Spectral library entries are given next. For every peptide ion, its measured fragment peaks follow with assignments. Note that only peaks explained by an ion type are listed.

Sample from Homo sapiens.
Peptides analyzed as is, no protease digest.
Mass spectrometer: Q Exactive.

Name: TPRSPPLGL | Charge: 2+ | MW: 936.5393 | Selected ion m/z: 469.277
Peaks
749.43; 100% b7
806.45; 71% b8
721.43; 70% y7-18
189.12; 65% y2
539.29; 60% b5
511.30; 50% a5
132.10; 42% y1
636.35; 36% b6
618.33; 24% b6-18
608.35; 24% a6
521.28; 16% b5-18
778.45; 12% a8
442.24; 11% b4
788.44; 9% b8-18
648.38; 9% internal PRSPPL
171.11; 7% a2
496.31; 6% y5
355.21; 5% b3
739.44; 4% y7
//
Confidence: 99%